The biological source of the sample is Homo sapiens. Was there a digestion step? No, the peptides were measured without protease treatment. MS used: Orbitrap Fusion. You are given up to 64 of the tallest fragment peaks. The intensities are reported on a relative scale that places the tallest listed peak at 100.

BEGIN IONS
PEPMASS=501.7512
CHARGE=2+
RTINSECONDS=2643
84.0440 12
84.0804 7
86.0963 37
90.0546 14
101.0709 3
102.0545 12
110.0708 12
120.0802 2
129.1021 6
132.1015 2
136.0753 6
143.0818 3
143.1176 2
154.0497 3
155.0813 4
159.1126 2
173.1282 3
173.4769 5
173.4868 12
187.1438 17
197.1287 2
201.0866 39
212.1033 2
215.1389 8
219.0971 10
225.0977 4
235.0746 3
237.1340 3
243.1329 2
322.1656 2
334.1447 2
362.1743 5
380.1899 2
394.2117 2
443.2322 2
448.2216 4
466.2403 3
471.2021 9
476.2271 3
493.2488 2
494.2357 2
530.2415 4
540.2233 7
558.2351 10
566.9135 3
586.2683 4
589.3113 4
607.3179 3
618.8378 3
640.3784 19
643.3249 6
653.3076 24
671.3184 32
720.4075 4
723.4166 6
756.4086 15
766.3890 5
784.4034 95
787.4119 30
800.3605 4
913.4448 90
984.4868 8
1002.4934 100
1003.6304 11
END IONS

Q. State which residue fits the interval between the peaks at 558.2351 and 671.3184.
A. Gap of 113.0833 observed, consistent with residue mass 113.0841 for leucine or isoleucine (L/I).

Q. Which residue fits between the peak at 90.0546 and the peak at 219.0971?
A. Taking the difference yields 129.0425, in agreement with glutamate (E), residue mass 129.0426.

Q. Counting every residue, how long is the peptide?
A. It contains 9 residues.

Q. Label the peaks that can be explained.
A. imm. E-H2O (84.0440) | imm. L/I (86.0963) | y1 (90.0546) | imm. E (102.0545) | imm. H (110.0708) | y2-H2O (201.0866) | int(IE-CO) (215.1389) | y2 (219.0971) | int(HS) (225.0977) | b2 (235.0746) | int(VH) (237.1340) | int(IE) (243.1329) | b3 (334.1447) | b8-H2O²⁺ (448.2216) | b4 (471.2021) | b5-CH4SO (494.2357) | a5 (530.2415) | b5-H2O (540.2233) | b5 (558.2351) | b6-CH4SO (607.3179) | a6 (643.3249) | b6-H2O (653.3076) | b6 (671.3184) | b7-CH4SO (720.4075) | a7 (756.4086) | b7-H2O (766.3890) | b7 (784.4034) | b8 (913.4448) | precursor (1002.4934)

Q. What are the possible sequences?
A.
- SM[Oxidation]VHSLIEA (99%)

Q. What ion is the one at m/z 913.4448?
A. m/z 913.4448 represents b8, namely the first 8 residues (SMVHSLIE), charge 1+.